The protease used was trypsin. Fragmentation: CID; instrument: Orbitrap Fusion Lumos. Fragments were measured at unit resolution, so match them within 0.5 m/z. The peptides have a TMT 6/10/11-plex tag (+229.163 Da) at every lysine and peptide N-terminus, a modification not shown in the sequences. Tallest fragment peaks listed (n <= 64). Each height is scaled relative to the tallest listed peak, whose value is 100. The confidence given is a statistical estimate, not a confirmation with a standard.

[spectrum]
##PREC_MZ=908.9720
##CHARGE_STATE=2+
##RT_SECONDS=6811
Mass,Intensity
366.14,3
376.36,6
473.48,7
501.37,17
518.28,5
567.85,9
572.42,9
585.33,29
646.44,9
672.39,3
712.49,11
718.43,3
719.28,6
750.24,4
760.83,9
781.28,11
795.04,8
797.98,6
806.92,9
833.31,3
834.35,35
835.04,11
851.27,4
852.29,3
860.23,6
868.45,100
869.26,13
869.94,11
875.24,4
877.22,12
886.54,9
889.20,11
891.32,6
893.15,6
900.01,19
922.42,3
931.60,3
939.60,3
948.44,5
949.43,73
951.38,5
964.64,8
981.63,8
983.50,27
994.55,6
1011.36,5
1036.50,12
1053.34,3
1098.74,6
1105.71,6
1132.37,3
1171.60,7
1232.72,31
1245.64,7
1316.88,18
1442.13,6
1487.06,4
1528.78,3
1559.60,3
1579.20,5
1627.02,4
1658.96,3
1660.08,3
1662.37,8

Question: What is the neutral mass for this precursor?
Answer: 1815.929 Da. Working: subtract the proton mass 1.00728 from the m/z, then multiply by 2.

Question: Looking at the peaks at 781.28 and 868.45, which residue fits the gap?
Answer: The separation is 87.17, consistent with serine (S) at residue mass 87.03.

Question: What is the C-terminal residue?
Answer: Arginine [R].

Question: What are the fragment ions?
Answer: 473.48 = a3 | 501.37 = b3 | 572.42 = b4 | 585.33 = y5 | 719.28 = b5 | 781.28 = y7 | 834.35 = b6 | 868.45 = y8 | 869.26 = y8 13C | 900.01 = prec-18^2 | 931.60 = b7-18 | 949.43 = b7 | 983.50 = y9 | 1036.50 = b8 | 1232.72 = b10 | 1245.64 = y11 | 1316.88 = y12 | 1528.78 = b13

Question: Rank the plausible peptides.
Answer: TGIAFDDSPVPAQNR (99%)

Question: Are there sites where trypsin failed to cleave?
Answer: Missed cleavages: none.